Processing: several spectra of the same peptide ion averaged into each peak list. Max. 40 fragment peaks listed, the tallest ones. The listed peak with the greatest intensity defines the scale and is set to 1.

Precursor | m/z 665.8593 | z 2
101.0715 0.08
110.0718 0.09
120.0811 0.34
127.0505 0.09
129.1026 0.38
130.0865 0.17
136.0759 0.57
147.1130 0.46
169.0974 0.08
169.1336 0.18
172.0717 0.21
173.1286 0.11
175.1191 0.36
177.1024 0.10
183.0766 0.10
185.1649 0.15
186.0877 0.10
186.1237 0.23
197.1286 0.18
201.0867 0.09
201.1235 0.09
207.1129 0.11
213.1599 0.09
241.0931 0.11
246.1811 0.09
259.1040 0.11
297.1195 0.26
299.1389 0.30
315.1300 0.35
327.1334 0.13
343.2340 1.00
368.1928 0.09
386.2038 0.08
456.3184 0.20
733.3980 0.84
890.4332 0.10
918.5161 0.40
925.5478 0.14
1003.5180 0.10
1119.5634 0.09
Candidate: GNSFNNQLLPVK
Confidence: 99%
Could also be: none close
Mods: none
Chemical formula: C59H95N17O18
Protein match: 3-isopropylmalate dehydratase small subunit (leuD, P30126)
Fragment assignments: Imm-Q 101.07, Imm-F 120.08, y1-H2O 129.10, y1-NH3 130.09, y1 147.11, b2 172.07, b3-H2O 241.09, y2 246.18, b3 259.10, y3 343.23, y4 456.32, y8 925.55

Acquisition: The sample derives from Escherichia coli. The fragmentation method was HCD.